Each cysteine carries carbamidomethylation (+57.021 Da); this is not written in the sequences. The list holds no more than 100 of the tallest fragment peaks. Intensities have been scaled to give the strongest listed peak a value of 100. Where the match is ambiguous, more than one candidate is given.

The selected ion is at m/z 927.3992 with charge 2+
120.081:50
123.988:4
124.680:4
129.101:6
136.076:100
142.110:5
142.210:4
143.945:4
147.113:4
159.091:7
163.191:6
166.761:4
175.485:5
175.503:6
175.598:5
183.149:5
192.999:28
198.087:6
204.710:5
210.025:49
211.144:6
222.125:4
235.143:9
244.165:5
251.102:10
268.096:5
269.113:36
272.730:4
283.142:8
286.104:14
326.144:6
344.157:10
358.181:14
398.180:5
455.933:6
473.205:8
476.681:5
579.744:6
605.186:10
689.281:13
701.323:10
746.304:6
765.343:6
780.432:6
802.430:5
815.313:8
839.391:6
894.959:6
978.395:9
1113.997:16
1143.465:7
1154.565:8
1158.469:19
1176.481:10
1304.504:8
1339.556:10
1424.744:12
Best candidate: NTQPIM(+15.99)DTDGSYFVYS (prob. 85%)
Molecular formula: C81H116N18O30S; Share of listed intensity explained: 50%; Cleavages seen: 6 of 15; Observed mass: 1852.784 Da; Peptide ends: one end was not made by the enzyme; Order taken from the database: N1-Q3, P4-M6, D7-G10, F13-V14, Y15-S16
Explained peaks:
immonium Y: 136.08
immonium F: 120.08
y2: 269.11
b11-H2O: 1158.47
int PIM(+15.99): 358.18
int PIM(+15.99)DTD: 689.28
b3: 344.16
b11: 1176.48
y2-H2O: 251.10
b6: 701.32
b12: 1339.56
int PIM(+15.99)D: 473.21
int PI: 211.14
b2-H2O: 198.09
y6: 765.34
b3-H2O: 326.14
int PI-CO: 183.15

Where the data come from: Digestion was done with trypsin. Which instrument and fragmentation? Orbitrap Fusion and HCD.